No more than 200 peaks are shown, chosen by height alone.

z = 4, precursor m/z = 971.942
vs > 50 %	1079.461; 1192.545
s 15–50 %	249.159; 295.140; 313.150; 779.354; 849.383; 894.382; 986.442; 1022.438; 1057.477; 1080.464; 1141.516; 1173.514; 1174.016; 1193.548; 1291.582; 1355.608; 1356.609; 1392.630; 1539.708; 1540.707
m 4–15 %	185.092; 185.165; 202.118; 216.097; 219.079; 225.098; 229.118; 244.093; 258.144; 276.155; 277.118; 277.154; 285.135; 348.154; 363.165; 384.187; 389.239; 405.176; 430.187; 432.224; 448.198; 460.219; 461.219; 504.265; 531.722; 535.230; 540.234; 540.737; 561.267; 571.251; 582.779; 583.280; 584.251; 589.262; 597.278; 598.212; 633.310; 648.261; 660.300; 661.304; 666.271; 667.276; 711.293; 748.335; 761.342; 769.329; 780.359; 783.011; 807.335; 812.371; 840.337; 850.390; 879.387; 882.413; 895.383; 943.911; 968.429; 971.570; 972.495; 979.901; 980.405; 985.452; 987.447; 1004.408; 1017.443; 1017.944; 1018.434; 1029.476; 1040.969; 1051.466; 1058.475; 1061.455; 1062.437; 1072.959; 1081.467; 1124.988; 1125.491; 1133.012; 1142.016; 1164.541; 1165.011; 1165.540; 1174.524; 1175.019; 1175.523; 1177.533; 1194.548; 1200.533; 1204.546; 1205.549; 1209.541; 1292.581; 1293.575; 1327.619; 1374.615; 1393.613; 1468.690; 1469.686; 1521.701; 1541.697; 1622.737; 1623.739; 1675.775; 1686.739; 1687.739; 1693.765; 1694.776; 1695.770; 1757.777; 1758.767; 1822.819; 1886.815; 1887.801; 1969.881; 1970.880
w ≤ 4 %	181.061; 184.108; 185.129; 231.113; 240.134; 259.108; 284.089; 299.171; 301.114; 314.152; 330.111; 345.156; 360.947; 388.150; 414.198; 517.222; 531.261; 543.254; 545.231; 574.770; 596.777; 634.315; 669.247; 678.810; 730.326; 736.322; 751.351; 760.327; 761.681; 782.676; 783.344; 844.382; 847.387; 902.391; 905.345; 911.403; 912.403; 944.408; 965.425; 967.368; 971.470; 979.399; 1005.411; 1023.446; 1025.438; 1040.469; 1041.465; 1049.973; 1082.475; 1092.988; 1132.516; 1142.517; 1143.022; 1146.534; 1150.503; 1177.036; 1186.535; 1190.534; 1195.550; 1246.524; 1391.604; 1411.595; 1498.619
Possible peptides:
- YFHSMLDQGIYLAPSQFEAM[Oxidation]FTSFAHTDEDLEK - firm, 99%
Modified residues: oxidation on M20; Calculated mass: 3883.7386 Da; Matched intensity: 70%; Backbone bonds with an ion: 27 of 32; Protein's organism: Chlorobaculum tepidum
Assignments: b9+ at 1079.461, b10+ at 1192.545, b9+ M+1 at 1080.464, y8+ at 986.442, b11+ at 1355.608, b10+ M+1 at 1193.548, internal PSQ at 313.150, y7+ at 849.383, y11+ at 1291.582, y12+ at 1392.630, y9+ at 1057.477, internal PSQ-H2O at 295.140, b7+ at 894.382, b8+ at 1022.438, internal IY-CO at 249.159, b6+ at 779.354, b11+ M+1 at 1356.609, internal IY at 277.154, b9+ M+2 at 1081.467, internal PSQF at 460.219, y2-H2O+ at 258.144, b3+ at 448.198, b9++ at 540.234, y3+ at 389.239, internal PSQFE at 589.262, y5+ at 633.310, y11+ M+1 at 1292.581, internal SQ at 216.097, internal PSQFEA at 660.300, b5+ at 666.271, b4+ at 535.230, y15-CH4SO+ at 1693.765, y14-CH4SO+ at 1622.737, y10+ M+1 at 1205.549, y9+ M+1 at 1058.475, y8+ M+1 at 987.447, y19++ at 1124.988, b9-H2O+ at 1061.455, y6+ at 748.335, y10+ at 1204.546, y4+ at 504.265, internal PS at 185.092, y14+ at 1686.739, y2+ at 276.155, y15+ at 1757.777, y15++ at 879.387, y14-CH4SO+ M+1 at 1623.739, y15-CH4SO+ M+1 at 1694.776, b7+ M+1 at 895.383, internal FEA at 348.154, b10+ M+2 at 1194.548, b5-H2O+ at 648.261, y8-H2O+ at 968.429, a9+ at 1051.466, y7+ M+1 at 850.390, b12+ at 1468.690, a11+ at 1327.619, b12+ M+1 at 1469.686, y17-CH4SO+ at 1969.881, internal DQ at 244.093, internal HS at 225.098, b20-NH3++ at 1165.011, y12-H2O+ at 1374.615, internal SM at 219.079, internal QFE at 405.176, y15-CH4SO+ M+2 at 1695.770, y17++ M+1 at 1017.944, y17-CH4SO+ M+1 at 1970.880, b9-NH3++ at 531.722, b9++ M+1 at 540.737, y17++ at 1017.443, y16++ at 943.911, internal FE at 277.118, y20+++ M+1 at 783.011, internal LD at 229.118, y14+ M+1 at 1687.739, y15+ M+1 at 1758.767, b9-NH3+ at 1062.437, b3-H2O+ at 430.187, y11+ M+2 at 1293.575, internal APSQ at 384.187, internal SQF at 363.165, internal FH at 285.135, y18-NH3++ at 1072.959, b6-H2O+ at 761.342, b6+ M+1 at 780.359, b5+ M+1 at 667.276, y29++ at 1675.775, y16+ at 1886.815, y16-CH4SO+ at 1822.819, internal PSQF M+1 at 461.219, y19++ M+1 at 1125.491, internal PSQFEA M+1 at 661.304, y10-H2O+ at 1186.535, b8+ M+1 at 1023.446, internal DQG at 301.114, y15-CH4SO++ at 847.387, y16++ M+1 at 944.408, y19-CH4SO++ at 1092.988, b10+ M+3 at 1195.550, internal LA at 185.129, b10++ at 596.777, internal SQF-H2O at 345.156, y20+++ at 782.676, internal QGI at 299.171, y5+ M+1 at 634.315, b9+ M+3 at 1082.475, y6-H2O+ at 730.326, internal PSQ M+1 at 314.152, y20+++ M+2 at 783.344, internal FE-H2O at 259.108, internal LDQG at 414.198, b4-H2O+ at 517.222

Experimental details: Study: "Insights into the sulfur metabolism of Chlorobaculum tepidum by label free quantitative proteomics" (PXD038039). Taxonomy: Chlorobaculum tepidum TLS. The sample: material: whole cell lysate; time: 20 hours post incubation. The digest was prepared with trypsin. The fragments were produced by HCD.